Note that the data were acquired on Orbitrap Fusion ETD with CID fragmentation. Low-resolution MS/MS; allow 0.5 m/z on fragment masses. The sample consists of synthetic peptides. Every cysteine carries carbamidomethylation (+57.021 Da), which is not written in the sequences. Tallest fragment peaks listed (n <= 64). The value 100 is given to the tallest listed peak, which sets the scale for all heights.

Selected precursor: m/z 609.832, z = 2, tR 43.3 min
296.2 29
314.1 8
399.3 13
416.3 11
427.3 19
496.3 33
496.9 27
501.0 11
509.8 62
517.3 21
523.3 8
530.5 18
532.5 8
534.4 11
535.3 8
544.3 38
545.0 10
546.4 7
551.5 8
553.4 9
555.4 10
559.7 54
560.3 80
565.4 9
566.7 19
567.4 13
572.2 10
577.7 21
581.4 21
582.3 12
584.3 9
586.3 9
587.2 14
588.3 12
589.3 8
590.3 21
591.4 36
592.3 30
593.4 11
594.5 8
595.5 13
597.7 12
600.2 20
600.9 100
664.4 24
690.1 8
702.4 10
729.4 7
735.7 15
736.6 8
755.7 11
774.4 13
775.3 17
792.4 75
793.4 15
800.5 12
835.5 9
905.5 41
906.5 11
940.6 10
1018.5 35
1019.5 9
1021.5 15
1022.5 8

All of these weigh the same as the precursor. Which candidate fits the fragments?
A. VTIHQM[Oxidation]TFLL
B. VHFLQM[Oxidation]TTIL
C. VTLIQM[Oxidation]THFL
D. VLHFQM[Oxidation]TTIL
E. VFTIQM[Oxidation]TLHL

C - VTLIQM[Oxidation]THFL. Per candidate, the matched b and y ions number 6 for A, 5 for B, 14 for C, 4 for D and 4 for E.

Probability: 0.99
Assigned peaks:
- y(3), 416.3
- y(4), 517.3
- y(5), 664.4
- y(6), 792.4
- y(7), 905.5
- y(8), 1018.5
- y(8)^2, 509.8
- y(9)^2, 560.3
- b(3), 314.1
- b(4), 427.3
- b(5), 555.4
- b(6), 702.4
- b(8), 940.6
- b(9)^2, 544.3
- y(6)-H2O, 774.4
- y(6)-NH3, 775.3
- b(3)-H2O, 296.2
- a(4), 399.3
- precursor-H2O^2, 600.9
- y(6) 13C, 793.4
- y(7) 13C, 906.5
- y(8) 13C, 1019.5